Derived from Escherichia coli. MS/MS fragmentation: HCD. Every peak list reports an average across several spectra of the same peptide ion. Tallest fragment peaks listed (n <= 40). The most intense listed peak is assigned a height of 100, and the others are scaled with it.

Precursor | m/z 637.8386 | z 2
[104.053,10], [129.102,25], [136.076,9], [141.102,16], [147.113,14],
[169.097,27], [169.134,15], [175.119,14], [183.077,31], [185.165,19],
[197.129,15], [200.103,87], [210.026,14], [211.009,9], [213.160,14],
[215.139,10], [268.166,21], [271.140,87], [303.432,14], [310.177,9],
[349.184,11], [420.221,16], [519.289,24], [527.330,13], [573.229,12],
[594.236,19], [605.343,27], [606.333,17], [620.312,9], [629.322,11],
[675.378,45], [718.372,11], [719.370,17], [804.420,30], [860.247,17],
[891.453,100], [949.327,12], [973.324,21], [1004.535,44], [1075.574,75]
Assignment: AQALSEGVVASSR
Assignment confidence: secure, 99%
Calculated mass: 1273.6626 Da | Share of listed intensity explained: 58% | Backbone bonds with an ion: 9 of 12 | Order not fixed by the main ion series: A1-Q2, G7-V8
Assigned peaks: 175.119 y1, 349.184 y3, 420.221 y4, 519.289 y5, 675.378 y7, 804.420 y8, 891.453 y9, 1004.535 y10, 1075.574 y11, 200.103 b2, 271.140 b3, 183.077 b2-NH3, 629.322 precursor-NH3++